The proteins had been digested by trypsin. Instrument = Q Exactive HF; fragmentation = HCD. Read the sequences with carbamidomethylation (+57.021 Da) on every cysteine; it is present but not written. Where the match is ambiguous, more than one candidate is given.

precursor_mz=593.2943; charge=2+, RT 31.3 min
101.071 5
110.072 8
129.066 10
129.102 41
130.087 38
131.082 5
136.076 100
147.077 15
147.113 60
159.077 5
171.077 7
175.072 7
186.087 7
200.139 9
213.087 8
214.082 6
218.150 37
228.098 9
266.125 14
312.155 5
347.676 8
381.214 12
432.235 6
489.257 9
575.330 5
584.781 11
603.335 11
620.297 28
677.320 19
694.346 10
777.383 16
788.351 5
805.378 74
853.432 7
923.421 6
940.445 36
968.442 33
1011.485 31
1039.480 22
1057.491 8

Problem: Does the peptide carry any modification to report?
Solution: Negative.

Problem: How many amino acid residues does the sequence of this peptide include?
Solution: Number of residues: 10.

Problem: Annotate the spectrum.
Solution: 147.11 [y1 +K] | 218.15 [y2 +A] | 381.21 [y3 +Y] | 432.24 [b3 +RFQ] | 489.26 [b4 +G] | 620.30 [b5 +M] | 677.32 [b6 +G] | 805.38 [b7 +Q] | 968.44 [b8 +Y] | 1039.48 [b9 +A] | 129.10 [y1-H2O] | 130.09 [y1-NH3] | 200.14 [y2-H2O] | 788.35 [b7-NH3] | 777.38 [a7] | 940.45 [a8] | 1011.49 [a9] | 584.78 [precursor-NH3 2+] | 186.09 [int QG] | 101.07 [Q immonium] | 136.08 [Y immonium]

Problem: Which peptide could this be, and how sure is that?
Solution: RFQGMGQYAK - confident

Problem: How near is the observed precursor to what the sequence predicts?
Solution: The error is -1.7 ppm relative to the theoretical m/z of 593.2953.

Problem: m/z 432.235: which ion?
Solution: m/z 432.235 represents b3, namely the first 3 residues (RFQ), charge 1+.

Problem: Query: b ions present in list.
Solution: b3, b4, b5, b6, b7, b8 and b9.